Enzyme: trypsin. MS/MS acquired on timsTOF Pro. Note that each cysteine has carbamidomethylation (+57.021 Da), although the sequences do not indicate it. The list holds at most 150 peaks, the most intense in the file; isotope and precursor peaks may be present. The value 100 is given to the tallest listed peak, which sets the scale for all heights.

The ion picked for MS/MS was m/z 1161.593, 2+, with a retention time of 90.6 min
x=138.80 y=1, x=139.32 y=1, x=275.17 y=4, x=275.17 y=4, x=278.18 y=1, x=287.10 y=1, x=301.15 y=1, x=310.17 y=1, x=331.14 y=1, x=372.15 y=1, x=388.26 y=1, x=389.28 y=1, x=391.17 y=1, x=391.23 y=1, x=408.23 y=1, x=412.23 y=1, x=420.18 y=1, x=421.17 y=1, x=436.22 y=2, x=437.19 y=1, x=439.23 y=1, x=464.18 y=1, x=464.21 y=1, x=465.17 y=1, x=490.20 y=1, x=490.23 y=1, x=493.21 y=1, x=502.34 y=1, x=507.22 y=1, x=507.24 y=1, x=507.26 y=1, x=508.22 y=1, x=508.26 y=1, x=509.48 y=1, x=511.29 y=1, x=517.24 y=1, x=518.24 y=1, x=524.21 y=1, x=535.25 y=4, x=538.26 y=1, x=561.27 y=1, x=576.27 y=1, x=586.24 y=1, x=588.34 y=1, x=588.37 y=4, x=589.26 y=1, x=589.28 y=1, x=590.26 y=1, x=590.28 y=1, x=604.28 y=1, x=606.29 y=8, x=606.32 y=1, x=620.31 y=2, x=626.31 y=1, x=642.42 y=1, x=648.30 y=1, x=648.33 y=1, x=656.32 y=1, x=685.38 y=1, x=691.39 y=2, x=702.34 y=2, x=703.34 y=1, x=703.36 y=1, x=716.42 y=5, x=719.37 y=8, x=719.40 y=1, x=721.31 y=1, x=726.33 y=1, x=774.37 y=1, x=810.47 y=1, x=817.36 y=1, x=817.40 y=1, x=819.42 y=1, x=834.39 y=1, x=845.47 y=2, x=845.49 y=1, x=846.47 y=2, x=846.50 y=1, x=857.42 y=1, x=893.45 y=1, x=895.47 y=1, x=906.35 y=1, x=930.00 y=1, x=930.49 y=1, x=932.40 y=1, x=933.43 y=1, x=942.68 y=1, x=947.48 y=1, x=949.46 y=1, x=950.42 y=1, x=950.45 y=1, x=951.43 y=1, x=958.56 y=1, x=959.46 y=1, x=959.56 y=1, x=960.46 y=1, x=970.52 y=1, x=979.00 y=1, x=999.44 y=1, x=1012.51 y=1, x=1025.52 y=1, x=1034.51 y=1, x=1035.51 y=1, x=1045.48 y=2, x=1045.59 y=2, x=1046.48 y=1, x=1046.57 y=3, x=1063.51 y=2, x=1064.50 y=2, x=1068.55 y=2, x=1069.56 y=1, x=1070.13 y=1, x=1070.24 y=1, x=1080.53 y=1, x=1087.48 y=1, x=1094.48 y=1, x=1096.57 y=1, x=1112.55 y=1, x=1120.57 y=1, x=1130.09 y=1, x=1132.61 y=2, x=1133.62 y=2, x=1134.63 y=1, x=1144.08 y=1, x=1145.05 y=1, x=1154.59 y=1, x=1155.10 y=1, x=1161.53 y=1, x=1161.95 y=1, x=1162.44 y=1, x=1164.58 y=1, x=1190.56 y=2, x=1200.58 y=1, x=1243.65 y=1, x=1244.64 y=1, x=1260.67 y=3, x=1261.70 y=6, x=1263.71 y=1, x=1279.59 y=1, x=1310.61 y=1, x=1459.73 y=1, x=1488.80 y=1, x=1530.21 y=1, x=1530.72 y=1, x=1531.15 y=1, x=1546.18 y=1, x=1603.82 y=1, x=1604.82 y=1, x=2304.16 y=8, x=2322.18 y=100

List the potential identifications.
{"VSNYAALDDIQSSLEQSLIGAK": 0.99}

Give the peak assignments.
2322.18: precursor+, 719.37: b7+, 606.29: b6+, 716.42: y7+, 535.25: b5+, 588.37: y6+, 275.17: y3+, 1260.67: y12+, 1132.61: y11+, 1133.62: y11+ 13C, 1190.56: b11+, 845.47: y8+, 702.34: b7-NH3+, 436.22: a4+, 1068.55: y20++, 1045.48: b10-NH3+, 1045.59: y10+, 846.47: y8+ 13C, 703.34: b7-NH3+ 13C, 834.39: b8+, 388.26: y4+, 1134.63: y11+ 13C2, 517.24: b5-H2O+, 958.56: y9+, 589.26: b6-NH3+, 464.21: b4+, 1488.80: y14+, 1603.82: y15+, 930.00: y18++, 420.18: internal NYAA, 590.26: b6-NH3+ 13C, 518.24: b5-H2O+ 13C, 959.56: y9+ 13C, 1243.65: y12-NH3+, 301.15: b3+, 1046.48: b10-NH3+ 13C, 932.40: b9-NH3+, 1604.82: y15+ 13C, 817.36: b8-NH3+

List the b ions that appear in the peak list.
b3, b4, b5, b6, b7, b8 and b11.

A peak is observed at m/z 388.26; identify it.
At m/z 388.26: y4+, corresponding to the last 4 residues (IGAK), charge 1+.